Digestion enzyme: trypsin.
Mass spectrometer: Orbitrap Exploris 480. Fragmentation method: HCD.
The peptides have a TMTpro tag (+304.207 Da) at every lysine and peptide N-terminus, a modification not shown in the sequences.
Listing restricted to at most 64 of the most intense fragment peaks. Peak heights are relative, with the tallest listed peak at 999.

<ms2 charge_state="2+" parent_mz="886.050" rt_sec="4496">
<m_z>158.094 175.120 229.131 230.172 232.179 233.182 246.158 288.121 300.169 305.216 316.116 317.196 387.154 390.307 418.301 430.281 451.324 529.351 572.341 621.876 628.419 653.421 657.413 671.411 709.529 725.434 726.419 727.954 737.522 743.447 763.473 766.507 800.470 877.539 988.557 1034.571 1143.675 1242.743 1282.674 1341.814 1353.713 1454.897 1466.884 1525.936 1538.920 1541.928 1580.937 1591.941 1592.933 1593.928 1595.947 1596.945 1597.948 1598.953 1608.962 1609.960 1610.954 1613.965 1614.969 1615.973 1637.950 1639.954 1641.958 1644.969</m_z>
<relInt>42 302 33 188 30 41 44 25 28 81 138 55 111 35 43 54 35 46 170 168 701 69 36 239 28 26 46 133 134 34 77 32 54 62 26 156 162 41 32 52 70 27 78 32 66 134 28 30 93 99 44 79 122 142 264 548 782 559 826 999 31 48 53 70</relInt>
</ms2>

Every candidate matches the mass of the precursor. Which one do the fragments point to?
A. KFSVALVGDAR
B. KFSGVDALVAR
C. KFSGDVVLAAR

Option: C; peptide: KFSGDVVLAAR. The b and y ion matches total 8 for A, 12 for B and 20 for C.

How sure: 0.99
Assignments:
* 158.094 = y1-17
* 175.120 = y1
* 229.131 = y2-17
* 246.158 = y2
* 300.169 = y3-17
* 305.216 = whole tag
* 317.196 = y3
* 430.281 = y4
* 529.351 = y5
* 572.341 = b5^2
* 621.876 = b6^2
* 628.419 = y6
* 671.411 = b7^2
* 709.529 = a1
* 725.434 = y7-18
* 726.419 = y7-17
* 727.954 = b8^2
* 737.522 = b1
* 743.447 = y7
* 763.473 = b9^2
* 800.470 = y8
* 877.539 = prec-17^2
* 1034.571 = y10
* 1143.675 = b5
* 1242.743 = b6
* 1341.814 = b7
* 1454.897 = b8
* 1525.936 = b9